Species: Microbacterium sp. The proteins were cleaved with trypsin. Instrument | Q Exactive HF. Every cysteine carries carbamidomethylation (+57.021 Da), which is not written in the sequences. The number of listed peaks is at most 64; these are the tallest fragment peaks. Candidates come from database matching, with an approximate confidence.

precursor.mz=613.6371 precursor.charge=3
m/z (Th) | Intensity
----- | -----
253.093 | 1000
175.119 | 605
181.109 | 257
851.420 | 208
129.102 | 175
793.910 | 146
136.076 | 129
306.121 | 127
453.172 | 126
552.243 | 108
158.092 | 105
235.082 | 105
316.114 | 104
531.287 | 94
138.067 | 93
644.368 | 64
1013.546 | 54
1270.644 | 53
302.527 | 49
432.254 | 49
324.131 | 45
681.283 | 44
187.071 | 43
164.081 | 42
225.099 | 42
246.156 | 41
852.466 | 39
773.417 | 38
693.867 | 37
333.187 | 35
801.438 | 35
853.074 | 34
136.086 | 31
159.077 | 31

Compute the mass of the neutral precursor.
Subtract 1.00728 from the m/z and multiply the result by 3: 1837.889 Da.

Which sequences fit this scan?
HDAEVEQTRELLNER
Est. probability: 0.99

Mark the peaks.
| m/z | ion |
|---|---|
| 158.092 | y1-17 |
| 159.077 | DA-28 internal |
| 175.119 | y1 |
| 187.071 | DA internal |
| 225.099 | a2 |
| 235.082 | b2-18 |
| 253.093 | b2 |
| 306.121 | b3-18 |
| 316.114 | DAE internal |
| 324.131 | b3 |
| 453.172 | b4 |
| 531.287 | y4 |
| 552.243 | b5 |
| 644.368 | y5 |
| 681.283 | b6 |
| 693.867 | y11^2 |
| 773.417 | y6 |
| 793.910 | y13^2 |
| 851.420 | y14^2 |
| 1013.546 | y8-17 |
| 1270.644 | y10-17 |